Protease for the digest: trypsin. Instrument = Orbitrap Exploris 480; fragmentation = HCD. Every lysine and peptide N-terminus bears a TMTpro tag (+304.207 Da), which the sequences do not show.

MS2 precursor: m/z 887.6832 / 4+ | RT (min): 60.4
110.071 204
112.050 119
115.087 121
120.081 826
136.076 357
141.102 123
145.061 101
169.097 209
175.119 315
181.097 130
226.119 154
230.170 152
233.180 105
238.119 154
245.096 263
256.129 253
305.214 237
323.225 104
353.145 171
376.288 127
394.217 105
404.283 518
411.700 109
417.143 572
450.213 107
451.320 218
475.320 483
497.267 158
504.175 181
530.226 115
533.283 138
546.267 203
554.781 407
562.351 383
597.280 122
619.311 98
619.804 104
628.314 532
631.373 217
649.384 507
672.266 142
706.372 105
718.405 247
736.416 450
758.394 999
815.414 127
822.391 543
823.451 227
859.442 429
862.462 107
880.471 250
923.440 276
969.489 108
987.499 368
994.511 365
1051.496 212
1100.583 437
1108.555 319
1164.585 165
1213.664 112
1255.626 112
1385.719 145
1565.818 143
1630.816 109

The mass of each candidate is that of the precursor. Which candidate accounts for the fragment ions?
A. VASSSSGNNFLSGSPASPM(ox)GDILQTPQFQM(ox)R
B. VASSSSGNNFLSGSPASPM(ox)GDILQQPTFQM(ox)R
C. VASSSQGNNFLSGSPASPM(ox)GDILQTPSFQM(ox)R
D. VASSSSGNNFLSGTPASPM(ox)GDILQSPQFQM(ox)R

(A)

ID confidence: high, 99%
Identified fragments: y1 (175.12); y3 (450.21); y4 (597.28); y6 (822.39); y6++ (411.70); y7 (923.44); y8 (1051.50); y9 (1164.59); b1 (404.28); b2 (475.32); b3 (562.35); b4 (649.38); b5 (736.42); b6 (823.45); b7 (880.47); b8 (994.51); b9 (1108.56); b10 (1255.63); y4-CH4SO (533.28); y6-CH4SO (758.39); y7-CH4SO (859.44); y8-CH4SO (987.50); y9-CH4SO (1100.58); y10-CH4SO (1213.66); y12-CH4SO (1385.72); b4-H2O (631.37); b5-H2O (718.41); b7-H2O (862.46); a1 (376.29); internal PA-CO (141.10); internal SG (145.06); internal PA (169.10); internal PQ (226.12); internal SPA-H2O (238.12); internal PM(ox) (245.10); internal SPA (256.13); internal PM(ox)GD (417.14); internal PM(ox)GDI (530.23); imm. F (120.08); intact tag (305.21)